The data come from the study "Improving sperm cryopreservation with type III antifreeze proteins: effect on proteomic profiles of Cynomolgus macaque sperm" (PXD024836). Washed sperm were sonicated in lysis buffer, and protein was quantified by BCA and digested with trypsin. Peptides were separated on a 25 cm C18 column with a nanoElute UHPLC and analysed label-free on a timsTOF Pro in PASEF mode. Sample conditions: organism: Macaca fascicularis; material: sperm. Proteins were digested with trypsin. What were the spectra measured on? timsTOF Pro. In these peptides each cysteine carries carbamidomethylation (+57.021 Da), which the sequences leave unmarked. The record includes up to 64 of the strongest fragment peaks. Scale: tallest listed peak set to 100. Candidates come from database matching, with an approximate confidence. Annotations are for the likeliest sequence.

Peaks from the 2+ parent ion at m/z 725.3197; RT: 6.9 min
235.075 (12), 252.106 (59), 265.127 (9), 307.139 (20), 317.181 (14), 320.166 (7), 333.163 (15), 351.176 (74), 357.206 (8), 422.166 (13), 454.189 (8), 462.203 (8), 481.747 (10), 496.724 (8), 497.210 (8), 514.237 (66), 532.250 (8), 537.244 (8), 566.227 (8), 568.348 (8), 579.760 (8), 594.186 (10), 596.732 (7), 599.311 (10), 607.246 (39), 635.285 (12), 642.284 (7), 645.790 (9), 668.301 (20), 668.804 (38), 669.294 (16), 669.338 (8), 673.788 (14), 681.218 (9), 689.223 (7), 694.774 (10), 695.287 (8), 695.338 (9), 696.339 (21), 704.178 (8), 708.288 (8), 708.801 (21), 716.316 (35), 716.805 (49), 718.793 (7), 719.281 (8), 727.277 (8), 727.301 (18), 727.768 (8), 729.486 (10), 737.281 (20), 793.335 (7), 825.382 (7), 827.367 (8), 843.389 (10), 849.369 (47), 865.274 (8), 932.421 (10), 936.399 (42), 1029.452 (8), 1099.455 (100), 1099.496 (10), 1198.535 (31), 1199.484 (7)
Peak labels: 307.139 [y2 +CK]; 422.166 [y3 +D]; 607.246 [y5 +GQ]; 849.369 [y7 +LE]; 936.399 [y8 +S]; 1099.455 [y9 +Y]; 1198.535 [y10 +V]; 668.301 [y11²⁺ +H]; 252.106 [b2 +NH]; 351.176 [b3 +V]; 514.237 [b4 +Y]; 843.389 [b7 +SLE]; 333.163 [b3-H2O]; 497.210 [b4-NH3]; 696.339 [b6-H2O]; 825.382 [b7-H2O]; 716.316 [prec-H2O²⁺]; 716.805 [prec-NH3²⁺]
Best match: NHVYSLEGQDCK, probability 0.99
Formula: C60H92N18O22S | Calculated mass: 1448.6354 Da | Error: -7.3 ppm | Explained intensity: 58% | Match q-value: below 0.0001 | Measured neutral mass: 1448.625 Da | Order not shown by the fragments: L6-E7, G8-Q9, C11-K12